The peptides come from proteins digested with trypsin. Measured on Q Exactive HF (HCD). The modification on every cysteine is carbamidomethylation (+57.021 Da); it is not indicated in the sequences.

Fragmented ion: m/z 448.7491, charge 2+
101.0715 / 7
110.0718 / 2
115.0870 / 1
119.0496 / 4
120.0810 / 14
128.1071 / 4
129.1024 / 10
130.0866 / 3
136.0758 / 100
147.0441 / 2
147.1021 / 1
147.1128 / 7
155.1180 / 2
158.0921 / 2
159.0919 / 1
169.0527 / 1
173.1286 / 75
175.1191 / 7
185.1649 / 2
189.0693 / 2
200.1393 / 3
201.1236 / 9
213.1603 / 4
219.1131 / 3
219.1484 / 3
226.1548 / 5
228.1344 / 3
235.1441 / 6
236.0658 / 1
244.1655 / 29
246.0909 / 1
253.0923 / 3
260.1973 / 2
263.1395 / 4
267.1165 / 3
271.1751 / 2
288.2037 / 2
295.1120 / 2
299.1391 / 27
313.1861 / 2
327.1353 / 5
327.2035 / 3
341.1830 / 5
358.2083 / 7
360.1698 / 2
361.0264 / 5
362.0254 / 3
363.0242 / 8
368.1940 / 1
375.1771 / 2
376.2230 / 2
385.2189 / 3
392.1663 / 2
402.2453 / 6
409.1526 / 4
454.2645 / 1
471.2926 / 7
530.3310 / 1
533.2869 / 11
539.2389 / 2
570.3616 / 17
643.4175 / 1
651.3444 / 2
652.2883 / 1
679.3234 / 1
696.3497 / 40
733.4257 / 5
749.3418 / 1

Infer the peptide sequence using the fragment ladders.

The 2+ precursor ion, m/z 448.7491, has neutral mass 895.484 Da.

Take water plus a proton (19.018) as the start and read the y series from the C-terminus:
y1 147.1128: +128.0950 = K
y2 244.1655: +97.0527 = P
y3 358.2083: +114.0428 = N
y4 471.2926: +113.0843 = L/I
y5 570.3616: +99.0690 = V
y6 733.4257: +163.0641 = Y
The gap from the last y ion to the whole peptide (MH+) is 163.07, which corresponds to Y

Peptide matched to the spectrum: YYVLNPK, computed mass 895.480 Da. The masses do not tell L from I, so that choice is not read from the ladders.

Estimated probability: 0.99
Explained peaks: 147.1128 -> y(1), 244.1655 -> y(2), 358.2083 -> y(3), 471.2926 -> y(4), 570.3616 -> y(5), 733.4257 -> y(6), 327.1353 -> b(2), 129.1024 -> y(1)-H2O, 130.0866 -> y(1)-NH3, 226.1548 -> y(2)-H2O, 341.1830 -> y(3)-NH3, 454.2645 -> y(4)-NH3, 299.1391 -> a(2), 185.1649 -> internal VL-CO, 200.1393 -> internal LN-CO, 213.1603 -> internal VL, 228.1344 -> internal LN, 235.1441 -> internal YV-CO, 263.1395 -> internal YV, 327.2035 -> internal VLN, 376.2230 -> internal YVL, 136.0758 -> imm. Y